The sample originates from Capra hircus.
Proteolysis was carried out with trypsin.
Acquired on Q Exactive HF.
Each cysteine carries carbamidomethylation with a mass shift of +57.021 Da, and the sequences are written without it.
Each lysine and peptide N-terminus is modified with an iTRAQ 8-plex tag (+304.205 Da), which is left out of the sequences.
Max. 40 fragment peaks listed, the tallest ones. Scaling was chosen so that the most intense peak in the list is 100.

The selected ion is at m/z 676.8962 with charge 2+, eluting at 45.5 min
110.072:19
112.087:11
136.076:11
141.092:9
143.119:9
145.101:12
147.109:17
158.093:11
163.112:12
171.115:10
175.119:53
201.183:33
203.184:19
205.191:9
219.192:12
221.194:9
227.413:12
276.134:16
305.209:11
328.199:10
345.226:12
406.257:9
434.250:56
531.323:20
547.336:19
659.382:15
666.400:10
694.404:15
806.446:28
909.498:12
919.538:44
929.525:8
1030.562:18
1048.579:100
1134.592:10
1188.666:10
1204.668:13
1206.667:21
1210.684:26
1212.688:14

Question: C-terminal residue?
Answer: R (arginine).

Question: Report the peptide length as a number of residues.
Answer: Its length is 9 residues.

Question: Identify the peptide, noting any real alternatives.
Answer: ELFQSVGIR - confident, 99%

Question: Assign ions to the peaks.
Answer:
112.087 → immonium R-17
158.093 → y1-17
175.119 → y1
276.134 → int(FQ)
305.209 → tag ion
328.199 → y3-17
345.226 → y3
406.257 → a1
434.250 → b1
531.323 → y5
547.336 → b2
659.382 → y6
666.400 → a3
694.404 → b3
806.446 → y7
909.498 → b5
919.538 → y8
1048.579 → b7-17

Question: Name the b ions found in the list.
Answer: b1, b2, b3 and b5.

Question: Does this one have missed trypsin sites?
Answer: None were missed.

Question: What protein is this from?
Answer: CCA tRNA nucleotidyltransferase 1, mitochondrial (TRNT1, A0A452DTL2), residues 91 to 99.